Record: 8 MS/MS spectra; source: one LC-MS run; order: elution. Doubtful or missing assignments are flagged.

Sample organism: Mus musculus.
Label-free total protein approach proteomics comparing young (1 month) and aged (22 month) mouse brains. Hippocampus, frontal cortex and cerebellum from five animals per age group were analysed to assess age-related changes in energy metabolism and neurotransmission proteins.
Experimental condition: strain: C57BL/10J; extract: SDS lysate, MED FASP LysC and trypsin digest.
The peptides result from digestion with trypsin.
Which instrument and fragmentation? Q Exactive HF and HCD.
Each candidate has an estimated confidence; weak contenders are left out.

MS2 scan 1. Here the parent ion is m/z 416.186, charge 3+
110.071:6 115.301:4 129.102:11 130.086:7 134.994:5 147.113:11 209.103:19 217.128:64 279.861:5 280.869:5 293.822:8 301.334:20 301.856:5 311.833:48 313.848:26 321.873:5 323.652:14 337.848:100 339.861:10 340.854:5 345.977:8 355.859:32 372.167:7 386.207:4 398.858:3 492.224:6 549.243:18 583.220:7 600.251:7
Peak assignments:
immonium H 110.07
y1-H2O 129.10
y1-NH3 130.09
y1 147.11
b2 209.10
y8++ 323.65
b3 372.17
y6 492.22
y7 549.24
b6 600.25
Shortlist:
- AHYGGNPGGGCGAK picked at isotope +1 (0.90)
Theoretical neutral mass: 1244.5357 Da
Measured neutral mass: 1245.536 Da (M+1 peak)

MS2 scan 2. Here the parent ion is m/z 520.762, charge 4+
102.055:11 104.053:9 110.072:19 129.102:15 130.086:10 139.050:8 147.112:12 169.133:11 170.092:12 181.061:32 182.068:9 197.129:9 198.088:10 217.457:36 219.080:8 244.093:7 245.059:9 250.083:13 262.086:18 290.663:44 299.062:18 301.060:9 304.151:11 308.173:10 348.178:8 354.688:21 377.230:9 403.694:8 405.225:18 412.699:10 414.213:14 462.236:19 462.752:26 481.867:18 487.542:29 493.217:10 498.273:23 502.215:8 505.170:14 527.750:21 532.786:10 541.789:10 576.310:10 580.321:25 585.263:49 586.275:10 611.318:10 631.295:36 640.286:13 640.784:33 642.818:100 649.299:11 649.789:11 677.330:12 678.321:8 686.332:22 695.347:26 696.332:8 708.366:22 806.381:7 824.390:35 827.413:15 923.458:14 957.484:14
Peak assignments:
immonium E 102.06
immonium H 110.07
y3 304.15
GLH internal 308.17
y7++ 354.69
PGLH internal 405.23
b8++ 462.75
b9++ 498.27
b10-H2O++ 532.79
b10++ 541.79
y6 611.32
b12++ 642.82
b13-H2O++ 677.33
b13++ 686.33
y7 708.37
Shortlist:
- NRTRVAPEASSDSPGLHPTS picked at isotope +1 (0.90)
Theoretical neutral mass: 2078.0141 Da
Measured neutral mass: 2079.019 Da (M+1 peak)

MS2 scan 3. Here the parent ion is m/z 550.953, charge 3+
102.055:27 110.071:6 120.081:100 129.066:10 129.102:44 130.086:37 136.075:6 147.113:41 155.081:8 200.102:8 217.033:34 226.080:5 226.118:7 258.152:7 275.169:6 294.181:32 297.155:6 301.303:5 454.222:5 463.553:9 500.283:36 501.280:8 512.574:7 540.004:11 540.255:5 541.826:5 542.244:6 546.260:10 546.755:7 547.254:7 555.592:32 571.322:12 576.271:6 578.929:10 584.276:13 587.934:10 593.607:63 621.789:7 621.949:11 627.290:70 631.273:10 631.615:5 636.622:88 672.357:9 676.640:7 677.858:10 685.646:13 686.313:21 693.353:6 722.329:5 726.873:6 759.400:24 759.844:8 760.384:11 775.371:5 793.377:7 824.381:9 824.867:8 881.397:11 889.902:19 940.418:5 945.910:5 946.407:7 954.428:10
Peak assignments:
b2 129.07
y1-H2O 129.10
y1-NH3 130.09
y1 147.11
b3 200.10
GAP internal 226.12
y2 275.17
b4 297.16
y4 500.28
y5 571.32
y6 672.36
y14++ 677.86
y7 759.40
b10-H2O 775.37
b10 793.38
Shortlist:
- AGAPPPSGSAVSTAPQQK (0.99)
Theoretical neutral mass: 1649.8373 Da
Measured neutral mass: 1649.837 Da

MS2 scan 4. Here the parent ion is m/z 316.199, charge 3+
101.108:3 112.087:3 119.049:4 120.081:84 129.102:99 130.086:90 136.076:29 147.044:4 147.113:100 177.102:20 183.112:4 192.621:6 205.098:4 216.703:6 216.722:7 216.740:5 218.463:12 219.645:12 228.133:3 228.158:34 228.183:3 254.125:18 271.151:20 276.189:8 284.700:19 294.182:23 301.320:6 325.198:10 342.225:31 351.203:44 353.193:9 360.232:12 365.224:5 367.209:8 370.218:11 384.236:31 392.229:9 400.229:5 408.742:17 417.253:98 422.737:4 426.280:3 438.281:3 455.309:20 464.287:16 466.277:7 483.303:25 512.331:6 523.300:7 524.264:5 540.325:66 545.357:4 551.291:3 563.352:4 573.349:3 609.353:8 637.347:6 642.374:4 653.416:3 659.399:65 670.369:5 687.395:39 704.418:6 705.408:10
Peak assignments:
immonium K 101.11
immonium R-NH3 112.09
immonium F 120.08
y1-H2O 129.10
y1-NH3 130.09
y1 147.11
GF-CO internal 177.10
b3++ 192.62
GF internal 205.10
b2 228.13
NR internal 271.15
y2 294.18
y3 351.20
y6++ 360.23
b3-NH3 367.21
NRV internal 370.22
b3 384.24
b7-NH3++ 392.23
y7-NH3++ 408.74
y7++ 417.25
RVLG internal 426.28
a4 455.31
y4 464.29
b4-NH3 466.28
b4 483.30
y5 563.35
b6 653.42
Shortlist:
- LNRVLGFK (0.99)
Theoretical neutral mass: 945.5760 Da
Measured neutral mass: 945.575 Da

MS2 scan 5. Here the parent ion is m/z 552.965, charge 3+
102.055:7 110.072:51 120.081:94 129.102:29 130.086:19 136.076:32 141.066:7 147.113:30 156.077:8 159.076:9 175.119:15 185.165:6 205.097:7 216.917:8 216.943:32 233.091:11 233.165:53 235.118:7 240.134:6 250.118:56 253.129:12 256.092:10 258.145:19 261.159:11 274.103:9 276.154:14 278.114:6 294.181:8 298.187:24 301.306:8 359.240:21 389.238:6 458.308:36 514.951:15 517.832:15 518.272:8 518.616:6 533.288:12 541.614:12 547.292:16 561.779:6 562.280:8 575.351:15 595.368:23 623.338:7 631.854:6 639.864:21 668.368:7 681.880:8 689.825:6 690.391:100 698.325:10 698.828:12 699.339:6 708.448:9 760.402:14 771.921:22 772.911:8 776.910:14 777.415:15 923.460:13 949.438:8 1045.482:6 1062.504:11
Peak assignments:
immonium E 102.06
immonium H 110.07
immonium Y 136.08
y1 175.12
a2 250.12
b2 278.11
y5++ 298.19
y3 359.24
y4 458.31
y13+++ 514.95
y9++ 517.83
precursor-NH3+++ 547.29
y10++ 575.35
y5 595.37
y11++ 639.86
y12-NH3++ 681.88
y12++ 690.39
y6 708.45
y13++ 771.92
b8 949.44
b9-NH3 1045.48
Shortlist:
- NYTEDRAVLHVALR (0.99)
Theoretical neutral mass: 1655.8744 Da
Measured neutral mass: 1655.873 Da
Cleavage: one end was not made by the enzyme

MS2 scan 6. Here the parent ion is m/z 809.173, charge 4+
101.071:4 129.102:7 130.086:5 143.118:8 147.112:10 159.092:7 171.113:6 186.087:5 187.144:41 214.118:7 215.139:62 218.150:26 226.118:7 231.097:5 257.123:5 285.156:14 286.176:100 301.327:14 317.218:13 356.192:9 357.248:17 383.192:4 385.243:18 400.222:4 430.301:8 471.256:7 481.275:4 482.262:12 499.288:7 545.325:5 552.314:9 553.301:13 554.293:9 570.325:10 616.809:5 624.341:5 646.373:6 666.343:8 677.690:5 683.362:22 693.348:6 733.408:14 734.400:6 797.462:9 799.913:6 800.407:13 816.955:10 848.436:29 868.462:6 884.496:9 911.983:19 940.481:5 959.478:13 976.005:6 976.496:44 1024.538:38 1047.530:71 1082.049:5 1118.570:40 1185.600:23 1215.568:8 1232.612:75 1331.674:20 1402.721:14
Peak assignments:
immonium Q 101.07
y1-H2O 129.10
y1-NH3 130.09
y1 147.11
immonium W 159.09
y3 357.25
y19+++ 683.36
b8 797.46
y15++ 816.96
y16++ 868.46
b9 884.50
y17++ 911.98
b26+++ 940.48
b27+++ 959.48
y18++ 976.01
y19++ 1024.54
y20++ 1082.05
b11 1185.60
Shortlist:
- VSARLQAASWDPQSCPQERPAGEVVRGPLK picked at isotope +1 (0.90)
Theoretical neutral mass: 3231.6571 Da
Measured neutral mass: 3232.663 Da (M+1 peak)

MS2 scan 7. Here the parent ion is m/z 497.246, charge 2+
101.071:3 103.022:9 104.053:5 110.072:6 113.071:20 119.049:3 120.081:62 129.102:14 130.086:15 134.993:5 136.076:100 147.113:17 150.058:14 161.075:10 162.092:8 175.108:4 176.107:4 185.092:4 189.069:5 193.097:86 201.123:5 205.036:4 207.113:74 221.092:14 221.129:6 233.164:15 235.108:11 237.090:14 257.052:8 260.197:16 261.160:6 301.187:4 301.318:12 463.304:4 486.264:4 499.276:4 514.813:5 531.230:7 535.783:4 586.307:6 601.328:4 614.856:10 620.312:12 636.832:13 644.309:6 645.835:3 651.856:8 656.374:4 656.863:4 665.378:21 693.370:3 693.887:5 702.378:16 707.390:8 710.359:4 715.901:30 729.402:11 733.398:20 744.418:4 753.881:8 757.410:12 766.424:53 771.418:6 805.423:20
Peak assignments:
immonium M 104.05
y1 150.06
a2 161.08
b2 189.07
y2 237.09
b5 531.23
a7 729.40
b7 757.41
y7 805.42
Shortlist:
- GMADRIISM (0.65)
Measured neutral mass: 992.477 Da

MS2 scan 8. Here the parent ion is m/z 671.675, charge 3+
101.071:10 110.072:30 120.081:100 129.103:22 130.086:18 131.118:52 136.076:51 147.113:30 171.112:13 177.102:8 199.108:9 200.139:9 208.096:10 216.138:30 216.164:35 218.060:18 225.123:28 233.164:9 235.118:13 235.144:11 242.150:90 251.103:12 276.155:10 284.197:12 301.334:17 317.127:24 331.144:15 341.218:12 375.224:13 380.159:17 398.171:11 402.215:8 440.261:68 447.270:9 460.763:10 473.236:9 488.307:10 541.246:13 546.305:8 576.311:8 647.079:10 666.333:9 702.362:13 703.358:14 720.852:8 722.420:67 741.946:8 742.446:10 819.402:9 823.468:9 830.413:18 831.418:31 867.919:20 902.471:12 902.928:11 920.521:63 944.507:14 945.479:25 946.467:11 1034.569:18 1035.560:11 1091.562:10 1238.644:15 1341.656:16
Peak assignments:
immonium Q 101.07
immonium H 110.07
immonium F 120.08
y1-H2O 129.10
y1-NH3 130.09
y1 147.11
PT-CO internal 171.11
PT internal 199.11
CN internal 218.06
b2-NH3 225.12
PH internal 235.12
b2 242.15
y2 276.16
VCN internal 317.13
QVC internal 331.14
b3 341.22
y3 375.22
PHLV internal 447.27
y8++ 460.76
y4 488.31
b5-NH3 541.25
PTPHL internal 546.31
PHLVE internal 576.31
y6 722.42
b15++ 819.40
y7 823.47
y8 920.52
y9 1034.57
y11 1238.64
y12 1341.66
Shortlist:
- LQVCNLCGFNPTPHLVEK picked at isotope +1 (0.99)
Theoretical neutral mass: 2011.0019 Da
Measured neutral mass: 2012.003 Da (M+1 peak)